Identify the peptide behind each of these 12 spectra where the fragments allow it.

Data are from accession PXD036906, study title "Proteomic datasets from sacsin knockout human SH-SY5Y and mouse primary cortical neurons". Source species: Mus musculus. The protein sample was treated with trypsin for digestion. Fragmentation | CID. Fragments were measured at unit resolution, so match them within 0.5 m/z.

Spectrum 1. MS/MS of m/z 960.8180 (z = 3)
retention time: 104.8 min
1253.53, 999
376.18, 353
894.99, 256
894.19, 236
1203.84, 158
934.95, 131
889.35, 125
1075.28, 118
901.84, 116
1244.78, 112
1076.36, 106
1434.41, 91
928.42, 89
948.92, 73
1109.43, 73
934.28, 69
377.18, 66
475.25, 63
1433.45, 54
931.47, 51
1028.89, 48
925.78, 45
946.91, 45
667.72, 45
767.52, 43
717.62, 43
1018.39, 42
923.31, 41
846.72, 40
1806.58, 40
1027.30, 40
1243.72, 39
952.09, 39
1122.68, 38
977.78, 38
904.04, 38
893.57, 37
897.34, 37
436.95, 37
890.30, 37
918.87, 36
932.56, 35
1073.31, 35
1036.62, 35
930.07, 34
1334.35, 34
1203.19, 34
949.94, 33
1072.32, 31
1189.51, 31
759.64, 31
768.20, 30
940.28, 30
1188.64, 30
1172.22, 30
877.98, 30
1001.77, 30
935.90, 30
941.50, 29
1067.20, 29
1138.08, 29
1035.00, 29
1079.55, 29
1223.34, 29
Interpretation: (+229.16)-IYEDYGMVFDQLVAEQSGTEK(+229.16) (60%)
Ions assigned: y(1) = 376.18, y(1) isotope = 377.18, y(12)^2+ = 767.52, b(13)^2+ = 901.84, b(14)-18^2+ = 928.42, b(18)^2+ = 1138.08, b(20)^2+ = 1253.53

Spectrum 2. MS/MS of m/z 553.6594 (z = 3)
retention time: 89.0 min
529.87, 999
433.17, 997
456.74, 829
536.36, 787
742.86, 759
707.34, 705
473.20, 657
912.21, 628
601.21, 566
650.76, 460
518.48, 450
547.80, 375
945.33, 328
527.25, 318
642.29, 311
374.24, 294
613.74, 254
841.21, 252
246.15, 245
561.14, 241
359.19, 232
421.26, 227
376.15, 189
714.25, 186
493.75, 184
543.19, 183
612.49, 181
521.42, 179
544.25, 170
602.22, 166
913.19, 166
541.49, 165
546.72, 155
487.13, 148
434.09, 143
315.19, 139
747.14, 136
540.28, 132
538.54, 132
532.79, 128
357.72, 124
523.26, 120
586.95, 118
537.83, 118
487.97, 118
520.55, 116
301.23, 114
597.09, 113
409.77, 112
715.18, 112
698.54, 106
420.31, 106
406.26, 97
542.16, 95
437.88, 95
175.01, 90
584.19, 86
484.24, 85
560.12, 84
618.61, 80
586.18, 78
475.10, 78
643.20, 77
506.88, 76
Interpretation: (+229.16)-QLEAAVAWQGK(+229.16) (99%)
Organism: Mus musculus
Ions assigned: y(1)-17 = 359.19, y(4)^2+ = 374.24, y(1) = 376.15, y(5)^2+ = 409.77, b(6)^2+ = 421.26, y(2) = 433.17, y(2) isotope = 434.09, b(7)^2+ = 456.74, y(8)^2+ = 529.87, y(3)-18 = 543.19, precursor-18^3+ = 547.80, y(3) = 561.14, b(9)^2+ = 613.74, b(10)^2+ = 642.29, y(4) = 747.14, b(6) = 841.21, b(7) = 912.21, b(7) isotope = 913.19

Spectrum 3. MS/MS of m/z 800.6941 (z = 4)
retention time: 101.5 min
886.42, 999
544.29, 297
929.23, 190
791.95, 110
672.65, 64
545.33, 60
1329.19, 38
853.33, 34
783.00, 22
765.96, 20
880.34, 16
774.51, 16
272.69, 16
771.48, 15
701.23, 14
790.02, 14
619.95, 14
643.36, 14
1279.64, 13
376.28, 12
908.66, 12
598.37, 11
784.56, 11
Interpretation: (+229.16)-GVLVPAC(+57.02)VGSSQDK(+229.16)PPFC(+57.02)AQVPAK(+229.16) (90%)
Ions assigned: y(1) = 376.28, y(3) = 544.29, y(3) isotope = 545.33, b(4) = 598.37, y(4) = 643.36, y(5) = 771.48, b(21)^3+ = 886.42, b(14)^2+ = 929.23, b(21)^2+ = 1329.19

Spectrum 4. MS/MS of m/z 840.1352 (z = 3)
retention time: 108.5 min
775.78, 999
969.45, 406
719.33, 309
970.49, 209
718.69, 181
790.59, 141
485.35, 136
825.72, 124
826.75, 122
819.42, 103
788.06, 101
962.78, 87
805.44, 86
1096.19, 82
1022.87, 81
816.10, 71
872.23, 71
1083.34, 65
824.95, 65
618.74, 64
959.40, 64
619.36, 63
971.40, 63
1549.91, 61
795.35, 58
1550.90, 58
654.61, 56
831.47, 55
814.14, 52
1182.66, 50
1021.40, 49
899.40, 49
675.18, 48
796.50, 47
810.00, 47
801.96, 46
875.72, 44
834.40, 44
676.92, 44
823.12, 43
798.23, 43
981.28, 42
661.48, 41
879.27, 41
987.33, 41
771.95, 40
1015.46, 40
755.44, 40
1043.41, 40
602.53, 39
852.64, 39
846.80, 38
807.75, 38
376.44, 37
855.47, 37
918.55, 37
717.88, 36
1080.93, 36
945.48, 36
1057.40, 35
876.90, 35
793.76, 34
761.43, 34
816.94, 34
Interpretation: (+229.16)-VGGRPAWLGLAELPGPGALAC(+57.02)AR (90%)
Ions assigned: y(10)^2+ = 485.35, b(11)^2+ = 654.61, y(6) = 661.48, b(12)^2+ = 719.33, b(13)^2+ = 775.78, b(15)^2+ = 852.64, y(9)-17 = 855.47, y(10) = 969.45, y(10) isotope = 970.49, b(13) = 1549.91, b(13) isotope = 1550.90

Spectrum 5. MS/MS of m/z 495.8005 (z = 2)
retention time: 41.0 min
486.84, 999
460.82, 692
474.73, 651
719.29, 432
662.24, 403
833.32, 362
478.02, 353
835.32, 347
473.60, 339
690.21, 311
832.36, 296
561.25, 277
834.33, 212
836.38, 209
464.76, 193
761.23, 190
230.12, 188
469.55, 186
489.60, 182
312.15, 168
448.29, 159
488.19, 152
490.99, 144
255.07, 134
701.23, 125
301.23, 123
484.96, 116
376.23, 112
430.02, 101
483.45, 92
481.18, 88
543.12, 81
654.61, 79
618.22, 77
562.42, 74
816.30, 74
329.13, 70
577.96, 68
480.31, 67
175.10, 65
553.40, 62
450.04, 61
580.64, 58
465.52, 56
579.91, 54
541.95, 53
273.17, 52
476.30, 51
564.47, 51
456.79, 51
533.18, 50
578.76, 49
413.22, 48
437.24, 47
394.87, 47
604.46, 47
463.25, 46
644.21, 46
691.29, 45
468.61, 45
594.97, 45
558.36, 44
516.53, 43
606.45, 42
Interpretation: (+229.16)-AFLTGPR (99%)
Organism: Mus musculus
Ions assigned: y(1) = 175.10, y(2)-17 = 255.07, a(1) = 273.17, b(1) = 301.23, y(3)-17 = 312.15, y(3) = 329.13, y(4) or b(2)-18 = 430.02, b(2) = 448.29, precursor-18^2+ = 486.84, a(3) = 533.18, y(5) = 543.12, b(3) = 561.25, b(3) isotope = 562.42, b(4)-18 = 644.21, b(4) = 662.24, y(6) = 690.21, b(5)-18 = 701.23, b(5) = 719.29, b(6) = 816.30

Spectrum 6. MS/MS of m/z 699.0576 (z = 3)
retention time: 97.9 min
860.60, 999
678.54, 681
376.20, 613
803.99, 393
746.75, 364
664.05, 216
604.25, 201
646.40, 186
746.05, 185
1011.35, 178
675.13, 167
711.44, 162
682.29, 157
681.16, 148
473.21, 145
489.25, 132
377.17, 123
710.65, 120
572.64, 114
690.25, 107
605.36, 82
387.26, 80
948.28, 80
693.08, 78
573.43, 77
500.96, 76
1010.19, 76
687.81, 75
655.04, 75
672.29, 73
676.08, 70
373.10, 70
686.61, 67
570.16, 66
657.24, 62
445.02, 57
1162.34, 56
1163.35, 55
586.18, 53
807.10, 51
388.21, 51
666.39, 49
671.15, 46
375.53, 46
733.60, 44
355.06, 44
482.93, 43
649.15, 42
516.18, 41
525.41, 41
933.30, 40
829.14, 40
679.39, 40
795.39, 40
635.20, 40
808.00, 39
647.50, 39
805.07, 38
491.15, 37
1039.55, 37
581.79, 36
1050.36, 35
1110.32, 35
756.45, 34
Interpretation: (+229.16)-FLDETLTLEEADLK(+229.16) (99%)
Organism: Mus musculus
Ions assigned: y(1) = 376.20, y(2) = 489.25, b(8)-18^2+ = 572.64, b(8)^2+ = 581.79, y(3) = 604.25, b(9)^2+ = 646.40, y(4) = 675.13, y(4) isotope = 676.08, y(10)^2+ = 681.16, b(10)^2+ = 710.65, y(11)^2+ = 746.05, b(11)^2+ = 746.75, b(12)^2+ = 803.99, b(13)^2+ = 860.60, y(6) = 933.30, b(6) = 948.28

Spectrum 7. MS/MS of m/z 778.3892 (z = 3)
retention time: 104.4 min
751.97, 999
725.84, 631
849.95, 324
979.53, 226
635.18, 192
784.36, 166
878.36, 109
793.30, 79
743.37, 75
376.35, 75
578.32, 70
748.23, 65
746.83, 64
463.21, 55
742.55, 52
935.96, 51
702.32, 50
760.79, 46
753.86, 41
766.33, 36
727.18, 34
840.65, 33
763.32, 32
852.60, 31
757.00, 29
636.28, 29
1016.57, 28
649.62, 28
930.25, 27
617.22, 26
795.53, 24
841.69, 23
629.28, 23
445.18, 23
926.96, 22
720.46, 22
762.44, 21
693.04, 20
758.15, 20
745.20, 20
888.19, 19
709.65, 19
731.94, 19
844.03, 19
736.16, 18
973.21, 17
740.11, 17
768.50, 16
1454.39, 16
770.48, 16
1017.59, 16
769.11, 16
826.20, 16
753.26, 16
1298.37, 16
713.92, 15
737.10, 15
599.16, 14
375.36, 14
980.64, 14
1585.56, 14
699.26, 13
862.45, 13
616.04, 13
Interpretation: (+42.01)-MEAALADGEPDRSSLLGDSK(+229.16) (99%)
Organism: Mus musculus
Ions assigned: y(1) = 376.35, y(2) = 463.21, y(3) = 578.32, y(4)-18 = 617.22, b(6) = 629.28, y(4) = 635.18, y(4) isotope = 636.28, b(12)^2+ = 649.62, y(11)^2+ = 702.32, y(5) = 748.23, b(15)-18^2+ = 784.36, b(15)^2+ = 793.30, y(13)^2+ = 795.53, b(16)^2+ = 849.95, b(17)^2+ = 878.36, b(18)-18^2+ = 926.96, b(9) = 930.25, b(19)^2+ = 979.53

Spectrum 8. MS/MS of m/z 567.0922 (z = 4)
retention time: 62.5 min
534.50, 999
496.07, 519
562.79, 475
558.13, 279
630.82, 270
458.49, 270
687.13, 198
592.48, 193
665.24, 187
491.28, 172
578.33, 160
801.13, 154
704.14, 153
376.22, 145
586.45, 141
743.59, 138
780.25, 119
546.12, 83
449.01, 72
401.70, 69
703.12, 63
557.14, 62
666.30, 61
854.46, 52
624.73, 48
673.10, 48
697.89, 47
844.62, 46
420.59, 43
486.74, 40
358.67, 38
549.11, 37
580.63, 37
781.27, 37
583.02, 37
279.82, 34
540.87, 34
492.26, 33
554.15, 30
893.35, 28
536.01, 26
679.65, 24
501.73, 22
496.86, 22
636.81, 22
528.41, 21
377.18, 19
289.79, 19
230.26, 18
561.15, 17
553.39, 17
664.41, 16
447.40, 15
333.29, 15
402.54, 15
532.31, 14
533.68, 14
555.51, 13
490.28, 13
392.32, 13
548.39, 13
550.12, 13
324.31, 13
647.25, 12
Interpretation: (+229.16)-K(+229.16)K(+229.16)EEGIIDSSDK(+229.16) (99%)
Organism: Mus musculus
Ions assigned: y(1) = 376.22, y(1) isotope = 377.18, b(6)^3+ = 458.49, y(2) = 491.28, y(2) isotope = 492.26, b(7)^3+ = 496.07, b(8)^3+ = 534.50, precursor-18^4+ = 562.79, y(3) = 578.33, b(10)^3+ = 592.48, b(5)^2+ or b(11)^3+ = 630.82, y(4) = 665.24, y(4) isotope = 666.30, b(6)^2+ = 687.13, b(7)^2+ = 743.59, y(5) = 780.25, y(5) isotope = 781.27, b(8)^2+ = 801.13, b(9)^2+ = 844.62, y(6) = 893.35

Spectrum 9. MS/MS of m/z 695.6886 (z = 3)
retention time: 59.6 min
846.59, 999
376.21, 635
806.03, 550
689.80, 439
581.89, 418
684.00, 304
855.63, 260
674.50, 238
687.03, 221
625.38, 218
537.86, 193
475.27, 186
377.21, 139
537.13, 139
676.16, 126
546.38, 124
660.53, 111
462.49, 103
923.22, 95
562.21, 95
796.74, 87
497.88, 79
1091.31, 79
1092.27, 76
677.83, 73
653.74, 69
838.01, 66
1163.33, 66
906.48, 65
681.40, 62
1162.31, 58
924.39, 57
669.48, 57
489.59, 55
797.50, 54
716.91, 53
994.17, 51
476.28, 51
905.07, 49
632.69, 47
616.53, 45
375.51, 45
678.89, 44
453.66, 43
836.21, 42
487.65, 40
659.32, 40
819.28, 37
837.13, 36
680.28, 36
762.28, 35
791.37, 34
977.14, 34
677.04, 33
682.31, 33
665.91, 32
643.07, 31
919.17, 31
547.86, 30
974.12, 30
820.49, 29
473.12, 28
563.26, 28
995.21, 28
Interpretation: (+229.16)-GISSDSESVASC(+57.02)NSVK(+229.16) (99%)
Organism: Mus musculus
Ions assigned: y(1) = 376.21, y(1) isotope = 377.21, y(6)^2+ = 462.49, y(2) = 475.27, y(2) isotope = 476.28, b(9)-18^2+ = 537.13, b(9)^2+ = 546.38, y(3) = 562.21, y(3) isotope = 563.26, b(10)^2+ = 581.89, b(11)^2+ = 625.38, y(4) = 676.16, y(4) isotope = 677.04, precursor-18^3+ = 689.80, b(14)-18^2+ = 796.74, b(14)^2+ = 806.03, y(5)-17 = 819.28, y(5) = 836.21, b(15)-18^2+ = 846.59, b(15)^2+ = 855.63, y(6) = 923.22, y(6) isotope = 924.39, b(9) = 1091.31

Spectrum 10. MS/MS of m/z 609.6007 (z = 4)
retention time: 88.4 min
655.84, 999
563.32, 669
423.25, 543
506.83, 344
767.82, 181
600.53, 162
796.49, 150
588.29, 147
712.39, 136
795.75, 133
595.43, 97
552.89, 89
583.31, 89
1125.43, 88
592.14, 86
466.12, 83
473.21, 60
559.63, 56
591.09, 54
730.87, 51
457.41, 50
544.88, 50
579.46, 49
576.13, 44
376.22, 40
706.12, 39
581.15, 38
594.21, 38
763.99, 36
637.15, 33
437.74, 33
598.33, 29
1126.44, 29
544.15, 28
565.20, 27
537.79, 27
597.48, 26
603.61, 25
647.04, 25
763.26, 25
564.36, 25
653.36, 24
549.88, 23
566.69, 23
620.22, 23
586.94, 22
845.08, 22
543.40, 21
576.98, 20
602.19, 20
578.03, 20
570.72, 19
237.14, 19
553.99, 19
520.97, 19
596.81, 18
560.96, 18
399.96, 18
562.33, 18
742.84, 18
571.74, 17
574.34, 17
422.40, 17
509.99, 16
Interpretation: (+229.16)-TVLIAADVLPDGPVPQDEK(+229.16) (99%)
Organism: Mus musculus
Ions assigned: y(1) = 376.22, y(5)^2+ = 423.25, b(8)^2+ = 506.83, b(3) = 543.40, y(8)^2+ = 549.88, b(9)^2+ = 563.32, y(3) = 620.22, y(10)^2+ = 655.84, y(11)^2+ = 712.39, b(14)^2+ = 795.75

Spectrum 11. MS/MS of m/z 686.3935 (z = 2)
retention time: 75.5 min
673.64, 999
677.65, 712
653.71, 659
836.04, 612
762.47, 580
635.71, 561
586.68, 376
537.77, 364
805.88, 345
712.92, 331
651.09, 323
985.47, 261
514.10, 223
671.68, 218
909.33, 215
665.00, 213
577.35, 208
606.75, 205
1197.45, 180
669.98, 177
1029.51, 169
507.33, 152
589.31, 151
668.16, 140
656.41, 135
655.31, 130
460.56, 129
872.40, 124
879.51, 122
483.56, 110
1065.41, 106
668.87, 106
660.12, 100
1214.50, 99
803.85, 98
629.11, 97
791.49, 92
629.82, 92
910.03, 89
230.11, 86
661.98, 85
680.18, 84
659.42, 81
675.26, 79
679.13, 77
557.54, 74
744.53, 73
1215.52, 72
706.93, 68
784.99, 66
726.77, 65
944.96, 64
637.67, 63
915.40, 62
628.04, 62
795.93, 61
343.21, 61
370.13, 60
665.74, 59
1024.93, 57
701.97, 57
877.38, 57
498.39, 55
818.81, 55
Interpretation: (+229.16)-INSSLQLPDR (90%)
Organism: Mus musculus
Ions assigned: b(1) = 343.21, y(3)-17 = 370.13, precursor-18^2+ = 677.65, b(5) = 744.53, b(6) = 872.40, y(8) = 915.40, b(7) = 985.47, y(9) = 1029.51, b(8)-17 = 1065.41, b(9) = 1197.45

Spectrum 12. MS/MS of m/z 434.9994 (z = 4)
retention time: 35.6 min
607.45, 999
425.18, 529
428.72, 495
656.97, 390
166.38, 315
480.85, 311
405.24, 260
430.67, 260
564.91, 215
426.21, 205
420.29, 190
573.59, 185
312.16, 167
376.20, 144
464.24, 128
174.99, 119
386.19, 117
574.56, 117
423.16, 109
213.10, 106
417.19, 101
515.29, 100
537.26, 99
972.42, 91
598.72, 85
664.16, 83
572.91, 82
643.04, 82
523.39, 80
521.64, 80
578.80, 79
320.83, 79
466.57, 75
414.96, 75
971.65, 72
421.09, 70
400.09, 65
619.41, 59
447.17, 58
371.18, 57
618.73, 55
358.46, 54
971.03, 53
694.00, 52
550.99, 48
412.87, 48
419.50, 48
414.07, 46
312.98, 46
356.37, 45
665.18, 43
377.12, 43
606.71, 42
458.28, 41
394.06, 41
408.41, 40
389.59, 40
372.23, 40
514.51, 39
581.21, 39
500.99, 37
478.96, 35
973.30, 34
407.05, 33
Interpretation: (+229.16)-ALSYLHNQGVIHR (99%)
Organism: Mus musculus
Ions assigned: y(1) = 174.99, y(3)^2+ = 213.10, y(2) = 312.16, a(2) = 386.19, y(3) = 425.18, y(3) isotope = 426.21, precursor-18^4+ = 430.67, y(8)^2+ = 480.85, b(12)^3+ = 521.64, y(9)^2+ = 537.26, b(8)^2+ = 578.80, y(5) = 581.21, b(9)-17^2+ or b(9)-18^2+ = 598.72, b(9)^2+ = 607.45, y(10)^2+ = 618.73, b(10)^2+ = 656.97, b(4) = 664.16, b(4) isotope = 665.18